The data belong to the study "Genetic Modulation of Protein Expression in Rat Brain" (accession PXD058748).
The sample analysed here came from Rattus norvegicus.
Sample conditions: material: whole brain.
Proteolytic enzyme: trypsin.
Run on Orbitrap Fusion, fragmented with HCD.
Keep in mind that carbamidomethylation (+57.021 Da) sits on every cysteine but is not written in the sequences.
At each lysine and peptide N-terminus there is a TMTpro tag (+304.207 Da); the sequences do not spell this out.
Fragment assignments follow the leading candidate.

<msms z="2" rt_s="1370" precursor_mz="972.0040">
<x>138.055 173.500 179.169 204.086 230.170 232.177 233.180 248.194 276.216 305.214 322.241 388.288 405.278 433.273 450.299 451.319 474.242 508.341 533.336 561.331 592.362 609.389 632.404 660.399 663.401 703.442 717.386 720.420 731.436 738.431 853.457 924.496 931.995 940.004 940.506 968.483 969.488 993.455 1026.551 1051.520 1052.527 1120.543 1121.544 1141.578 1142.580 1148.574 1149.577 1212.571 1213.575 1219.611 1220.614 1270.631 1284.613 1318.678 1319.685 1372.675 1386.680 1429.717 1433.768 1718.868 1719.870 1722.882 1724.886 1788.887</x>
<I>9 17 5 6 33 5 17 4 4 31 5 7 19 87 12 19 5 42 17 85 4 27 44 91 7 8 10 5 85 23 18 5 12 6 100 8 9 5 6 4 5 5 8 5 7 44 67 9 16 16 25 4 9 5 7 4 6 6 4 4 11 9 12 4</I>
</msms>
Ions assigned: tag ion 305.214; a1 405.278; b1 433.273; y1 451.319; y2 508.341; a2 533.336; b2 561.331; y3-NH3 592.362; y3 609.389; a3 632.404; b3 660.399; a4 703.442; y4-H2O 720.420; b4 731.436; y4 738.431; y5 853.457; precursor-CH4SO²⁺ 940.004; y6 968.483; y6+i 969.488; b7-CH4SO 1026.551; y7-CH4SO 1051.520; y7-CH4SO+i 1052.527; b8-CH4SO 1141.578; b8-CH4SO+i 1142.580; y8-CH4SO 1148.574; y8 1212.571; y9-CH4SO 1219.611; y10-CH4SO 1318.678; y10-CH4SO+i 1319.685
Peptide matches:
#1 QQVAPM(ox)DDETGK [very strong]
Modified residues: oxidation on M6; Formula: C69[13C]14H137N17[15N]4O29S; Calculated monoisotopic mass: 1941.9963 Da; Precursor error: -1.5 ppm; Explained intensity: 61%; Backbone bonds with an ion: 10 of 11; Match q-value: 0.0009; Observed mass: 1941.993 Da; Stretches of unproven order: P5-M6